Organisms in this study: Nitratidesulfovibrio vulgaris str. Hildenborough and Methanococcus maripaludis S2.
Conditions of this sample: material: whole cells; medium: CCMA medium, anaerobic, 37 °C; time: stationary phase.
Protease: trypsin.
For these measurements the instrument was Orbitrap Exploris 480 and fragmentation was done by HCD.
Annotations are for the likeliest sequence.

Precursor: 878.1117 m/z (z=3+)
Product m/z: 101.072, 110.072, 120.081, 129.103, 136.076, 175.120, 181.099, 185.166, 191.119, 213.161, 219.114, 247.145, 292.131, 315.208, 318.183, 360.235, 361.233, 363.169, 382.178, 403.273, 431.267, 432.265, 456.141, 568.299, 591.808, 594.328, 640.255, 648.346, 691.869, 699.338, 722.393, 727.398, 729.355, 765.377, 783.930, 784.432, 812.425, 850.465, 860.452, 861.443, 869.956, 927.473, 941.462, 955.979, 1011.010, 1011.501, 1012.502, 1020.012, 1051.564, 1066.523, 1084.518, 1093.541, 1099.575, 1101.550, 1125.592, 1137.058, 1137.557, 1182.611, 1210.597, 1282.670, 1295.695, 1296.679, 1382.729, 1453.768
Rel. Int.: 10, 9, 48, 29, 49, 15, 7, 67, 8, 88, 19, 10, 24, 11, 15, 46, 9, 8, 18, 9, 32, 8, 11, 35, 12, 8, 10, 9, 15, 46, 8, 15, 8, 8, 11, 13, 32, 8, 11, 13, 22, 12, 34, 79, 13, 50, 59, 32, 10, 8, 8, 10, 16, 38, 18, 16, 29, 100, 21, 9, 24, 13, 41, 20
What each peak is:
175.120,y1 +R
568.299,y5
699.338,y6 +M
812.425,y7 +I
941.462,y8 +E
1012.502,y9 +A
1125.592,y10 +L
1182.611,y11 +G
591.808,y11++
1295.695,y12 +I
648.346,y12++
1382.729,y13 +S
691.869,y13++
1453.768,y14 +A
727.398,y14++
783.930,y15++ +L
869.956,y17++ +GD
927.473,y18++ +D
955.979,y19++ +G
1020.012,y20++ +Q
1210.597,y23++ +FAY
213.161,b2 +IV
360.235,b3 +F
431.267,b4 +A
594.328,b5 +Y
722.393,b6 +Q
1101.550,b21++
1137.058,b22++ +A
861.443,y17-NH3++
1011.010,y20-H2O++
1011.501,y20-NH3++
185.166,a2
403.273,a4
191.119,int(FA-CO)
219.114,int(FA)
247.145,int(VF)
292.131,int(YQ)
318.183,int(VFA)
363.169,int(AYQ)
382.178,int(FAY)
101.072,imm Q
110.072,imm H
120.081,imm F
136.076,imm Y
784.432,y15++ isotope
1137.557,b22++ isotope
Candidate sequences:
#1 IVFAYQGDGDLASIGLAEIMHAANR | very high, 99%
Modifications: none; Elemental formula: C116H182N32O36S; Theoretical neutral mass: 2631.3115 Da; Mass error: +0.7 ppm; Share of listed intensity explained: 87%; Observed mass: 2631.313 Da